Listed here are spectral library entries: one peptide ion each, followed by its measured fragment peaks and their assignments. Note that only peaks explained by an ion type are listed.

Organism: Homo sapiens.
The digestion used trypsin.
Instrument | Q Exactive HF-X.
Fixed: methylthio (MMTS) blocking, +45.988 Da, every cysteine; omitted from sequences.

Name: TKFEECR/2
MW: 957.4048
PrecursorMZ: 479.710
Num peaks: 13
112.087 5 immonium R-17
120.081 17 immonium F
158.092 29 y1-17
175.119 69 y1
212.139 6 b2-18
230.149 12 b2
307.086 7 y2-17
324.116 40 y2
377.216 5 b3
453.158 18 y3
582.198 26 y4
712.240 9 y5-17
729.268 100 y5
Reliability: 0.99

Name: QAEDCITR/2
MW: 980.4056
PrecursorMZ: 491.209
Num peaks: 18
101.071 17 a1
102.056 53 immonium E
158.092 20 y1-17
172.108 27 a2
175.119 100 y1
182.092 49 b2-18
183.076 37 b2-17
259.140 29 y2-17
276.167 72 y2
389.250 31 y3
426.161 12 b4-18
482.204 32 parent-18(2+)
538.248 74 y4
575.156 13 b5-18
653.278 60 y5
764.305 32 y6-18
782.311 52 y6
853.348 13 y7
Reliability: 0.99

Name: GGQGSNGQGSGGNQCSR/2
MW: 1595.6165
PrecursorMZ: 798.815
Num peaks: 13
175.120 14 y1
262.151 12 y2
669.265 16 b8-17
677.764 18 y14(2+)
686.290 18 b8
741.781 17 y15(2+)
767.289 29 y7
789.809 52 parent-18(2+)
790.301 100 parent-17(2+)
854.331 22 y8
911.351 61 y9
1096.419 22 y11
1210.480 13 y12
Reliability: 0.99

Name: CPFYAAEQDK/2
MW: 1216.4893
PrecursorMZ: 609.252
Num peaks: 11
101.071 23 immonium Q
120.081 100 immonium F
219.062 30 a2
247.058 43 b2
262.139 22 y2
390.199 28 y3
394.125 36 b3
590.274 56 y5
661.315 88 y6
824.382 96 y7
971.452 76 y8
Reliability: 0.99